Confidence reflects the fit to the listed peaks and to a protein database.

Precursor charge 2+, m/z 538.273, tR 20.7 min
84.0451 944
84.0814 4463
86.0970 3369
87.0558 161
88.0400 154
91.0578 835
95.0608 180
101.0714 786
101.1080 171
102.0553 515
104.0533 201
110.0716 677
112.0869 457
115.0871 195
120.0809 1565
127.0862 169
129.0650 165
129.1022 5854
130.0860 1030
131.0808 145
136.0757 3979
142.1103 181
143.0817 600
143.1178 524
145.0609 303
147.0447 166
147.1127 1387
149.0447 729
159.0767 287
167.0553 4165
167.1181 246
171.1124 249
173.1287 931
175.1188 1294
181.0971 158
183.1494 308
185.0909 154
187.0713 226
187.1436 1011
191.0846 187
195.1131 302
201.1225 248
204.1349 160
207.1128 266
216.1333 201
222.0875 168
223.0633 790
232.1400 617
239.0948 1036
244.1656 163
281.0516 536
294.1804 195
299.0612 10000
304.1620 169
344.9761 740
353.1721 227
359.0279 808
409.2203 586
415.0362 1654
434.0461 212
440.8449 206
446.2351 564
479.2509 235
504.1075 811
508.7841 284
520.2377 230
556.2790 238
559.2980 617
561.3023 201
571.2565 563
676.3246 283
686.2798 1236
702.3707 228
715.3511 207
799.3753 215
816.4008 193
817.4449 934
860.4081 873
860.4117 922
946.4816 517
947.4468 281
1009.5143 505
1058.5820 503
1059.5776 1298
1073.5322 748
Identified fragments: y1 = 175.1188, y2 = 232.1400, y5 = 561.3023, y6 = 676.3246, y8 = 860.4117, y9 = 947.4468, b2 = 216.1333, a1 = 101.1080, imm(K-NH3) = 84.0814, imm(L/I) = 86.0970, imm(D) = 88.0400, imm(R-NH3) = 112.0869
Potential peptides: {"KSPSDTLDGR": 0.70}
Measured neutral mass: 1074.531 Da

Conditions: This one is from Homo sapiens. The peptides come from proteins digested with trypsin. The fragmentation method was HCD, and the measurements were made on Q Exactive.